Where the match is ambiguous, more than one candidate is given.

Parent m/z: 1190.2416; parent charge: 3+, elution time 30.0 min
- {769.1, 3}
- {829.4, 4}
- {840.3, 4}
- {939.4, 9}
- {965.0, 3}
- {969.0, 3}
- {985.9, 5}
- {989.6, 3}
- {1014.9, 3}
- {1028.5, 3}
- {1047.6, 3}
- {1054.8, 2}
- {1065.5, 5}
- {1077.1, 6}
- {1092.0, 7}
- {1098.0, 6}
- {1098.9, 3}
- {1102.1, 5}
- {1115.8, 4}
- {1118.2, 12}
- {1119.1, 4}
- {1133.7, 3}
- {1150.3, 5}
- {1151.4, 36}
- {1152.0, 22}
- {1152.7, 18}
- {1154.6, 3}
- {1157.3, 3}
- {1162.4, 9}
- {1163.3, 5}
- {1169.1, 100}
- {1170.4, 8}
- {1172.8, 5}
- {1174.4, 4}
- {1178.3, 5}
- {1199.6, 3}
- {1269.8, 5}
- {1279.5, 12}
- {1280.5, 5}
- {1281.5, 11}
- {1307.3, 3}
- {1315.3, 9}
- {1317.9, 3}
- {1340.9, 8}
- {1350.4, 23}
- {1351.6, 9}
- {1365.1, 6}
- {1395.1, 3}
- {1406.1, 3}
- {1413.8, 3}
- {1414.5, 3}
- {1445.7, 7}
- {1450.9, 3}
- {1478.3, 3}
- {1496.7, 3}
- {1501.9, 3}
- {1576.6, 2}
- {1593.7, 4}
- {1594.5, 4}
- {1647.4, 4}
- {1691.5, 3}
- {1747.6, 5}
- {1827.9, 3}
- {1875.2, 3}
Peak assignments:
840.3,y8
939.4,y9
1151.4,y11
1279.5,y12
1350.4,y13
969.0,y19^2
1199.6,y24^2
1281.5,y25^2
1170.4,b10
1315.3,b25^2
1280.5,y12 iso1
Rank 1: YLSYSGAQHYVAM(ox)SGDEVGSVAKPDVVATSGSYR via the M+1 peak
Conf.: moderate, 75%
Next best: YLSYSGAQ(deam)HYVAM(ox)SGDEVGSVAKPDVVATSGSYR (very weak, 10%)
A deamidated peptide is hard to tell from a heavier isotope of the unmodified one.
From protein: Cell wall hydrolase/muramidase (acm2, F9URD9)
Species: Lactiplantibacillus plantarum
Precursor neutral mass: 3567.703 Da (M+1 peak)

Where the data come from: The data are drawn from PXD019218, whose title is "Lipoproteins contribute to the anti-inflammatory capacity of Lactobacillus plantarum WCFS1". Species: Lactiplantibacillus plantarum WCFS1. Experimental condition: strain: WCFS1; material: culture supernatant proteins; medium: chemically defined medium; extract: TCA precipitation, SDS-PAGE gel slices; genotype: wild type; fraction: gel slice 2. Digestion: trypsin. Data were collected with CID fragmentation on LTQ Orbitrap. Low-resolution MS/MS; allow 0.5 m/z on fragment masses.